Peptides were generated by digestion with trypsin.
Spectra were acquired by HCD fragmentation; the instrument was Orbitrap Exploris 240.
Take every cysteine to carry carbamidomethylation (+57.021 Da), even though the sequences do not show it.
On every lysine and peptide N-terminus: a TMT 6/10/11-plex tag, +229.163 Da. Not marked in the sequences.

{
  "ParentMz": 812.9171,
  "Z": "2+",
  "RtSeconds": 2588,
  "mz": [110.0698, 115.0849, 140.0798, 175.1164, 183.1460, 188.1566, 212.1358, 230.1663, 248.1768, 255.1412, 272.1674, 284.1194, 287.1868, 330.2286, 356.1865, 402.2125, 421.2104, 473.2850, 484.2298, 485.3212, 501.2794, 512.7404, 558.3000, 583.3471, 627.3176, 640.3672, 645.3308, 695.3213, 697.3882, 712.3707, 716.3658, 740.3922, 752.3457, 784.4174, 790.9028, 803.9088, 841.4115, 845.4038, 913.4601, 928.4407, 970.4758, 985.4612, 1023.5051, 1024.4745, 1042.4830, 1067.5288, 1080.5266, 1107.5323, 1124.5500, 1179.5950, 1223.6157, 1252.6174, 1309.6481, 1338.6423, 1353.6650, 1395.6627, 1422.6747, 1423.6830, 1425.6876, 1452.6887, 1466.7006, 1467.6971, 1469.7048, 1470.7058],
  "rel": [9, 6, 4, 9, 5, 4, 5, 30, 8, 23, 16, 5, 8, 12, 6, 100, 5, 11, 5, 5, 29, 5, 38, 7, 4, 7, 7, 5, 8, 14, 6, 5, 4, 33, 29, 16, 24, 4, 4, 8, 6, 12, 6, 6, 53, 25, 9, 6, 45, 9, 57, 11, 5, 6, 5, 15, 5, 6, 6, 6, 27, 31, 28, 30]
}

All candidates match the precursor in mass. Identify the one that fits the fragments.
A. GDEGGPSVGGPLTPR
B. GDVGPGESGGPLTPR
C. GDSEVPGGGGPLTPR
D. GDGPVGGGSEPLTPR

Candidate B, GDVGPGESGGPLTPR.

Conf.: 0.99
Assignments: {"175.1164": "y1", "272.1674": "y2", "583.3471": "y5", "640.3672": "y6", "697.3882": "y7", "784.4174": "y8", "913.4601": "y9", "970.4758": "y10", "1067.5288": "y11", "1124.5500": "y12", "1223.6157": "y13", "1338.6423": "y14", "287.1868": "b1", "402.2125": "b2", "501.2794": "b3", "558.3000": "b4", "712.3707": "b6", "841.4115": "b7", "928.4407": "b8", "985.4612": "b9", "1042.4830": "b10", "1252.6174": "b12", "1353.6650": "b13", "255.1412": "y2-NH3", "356.1865": "y3-NH3", "1107.5323": "y12-NH3", "1024.4745": "b10-H2O", "473.2850": "a3", "803.9088": "parent-H2O 2+", "284.1194": "internal-PGE", "230.1663": "cleaved tag"}